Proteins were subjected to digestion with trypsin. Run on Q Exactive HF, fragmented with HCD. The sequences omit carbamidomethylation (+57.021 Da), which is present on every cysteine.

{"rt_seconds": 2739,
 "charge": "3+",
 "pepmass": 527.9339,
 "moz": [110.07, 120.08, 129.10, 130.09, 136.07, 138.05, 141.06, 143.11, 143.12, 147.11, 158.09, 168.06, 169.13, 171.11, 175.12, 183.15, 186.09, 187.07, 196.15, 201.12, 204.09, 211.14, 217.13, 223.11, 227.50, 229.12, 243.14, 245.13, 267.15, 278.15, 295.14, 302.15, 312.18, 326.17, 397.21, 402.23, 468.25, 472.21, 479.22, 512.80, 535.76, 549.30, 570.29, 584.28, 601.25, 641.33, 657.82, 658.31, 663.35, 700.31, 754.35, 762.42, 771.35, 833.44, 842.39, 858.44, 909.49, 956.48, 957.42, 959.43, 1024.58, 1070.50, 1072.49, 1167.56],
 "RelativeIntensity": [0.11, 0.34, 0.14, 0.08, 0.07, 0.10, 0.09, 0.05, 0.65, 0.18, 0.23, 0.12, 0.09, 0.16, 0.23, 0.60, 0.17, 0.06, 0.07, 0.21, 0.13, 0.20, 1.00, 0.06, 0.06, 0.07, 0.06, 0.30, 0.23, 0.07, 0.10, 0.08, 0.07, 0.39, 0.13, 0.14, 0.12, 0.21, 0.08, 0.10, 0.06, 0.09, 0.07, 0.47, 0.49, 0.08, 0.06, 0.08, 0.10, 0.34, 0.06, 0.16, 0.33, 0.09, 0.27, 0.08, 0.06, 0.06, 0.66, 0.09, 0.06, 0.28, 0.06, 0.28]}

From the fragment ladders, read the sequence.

In neutral form, the 3+ precursor at m/z 527.9339 has a mass of 1580.780 Da.

y series, read from the C-terminus, beginning at water plus a proton (19.018):
y1 175.12: +156.10 = R
y2 312.18: +137.06 = H
y3 472.21: +160.03 = C(+57.02)
y4 601.25: +129.04 = E
y5 700.31: +99.06 = V
y6 771.35: +71.04 = A
y7 842.39: +71.04 = A
y8 957.42: +115.03 = D
y9 1070.50: +113.08 = L/I
y10 1167.56: +97.06 = P
From the last y ion up to MH+: 414.23 = residues not identified by this step

That gives (414.23 Da)PLDAAVECHR; these steps do not settle the rest. Any L could be I.

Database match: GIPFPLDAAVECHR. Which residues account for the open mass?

Gap 414.23 -> GIPF (414.227)
The whole peptide comes to 1580.777 Da, against 1580.780 measured.

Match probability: 0.99
Identified fragments: 110.07 (imm(H)); 120.08 (imm(F)); 143.12 (a(2)); 158.09 (y(1)-NH3); 171.11 (b(2)); 175.12 (y(1)); 183.15 (IP-CO internal); 187.07 (DA internal); 211.14 (IP internal); 217.13 (PF-CO internal); 245.13 (PF internal); 312.18 (y(2)); 326.17 (PLD internal); 397.21 (PLDA internal); 468.25 (PLDAA internal); 472.21 (y(3)); 479.22 (y(8)++); 535.76 (y(9)++); 570.29 (PFPLD internal); 584.28 (y(10)++); 601.25 (y(4)); 641.33 (PFPLDA internal); 657.82 (y(11)++); 658.31 (y(11)++ isotope); 700.31 (y(5)); 771.35 (y(6)); 842.39 (y(7)); 957.42 (y(8)); 1070.50 (y(9)); 1167.56 (y(10))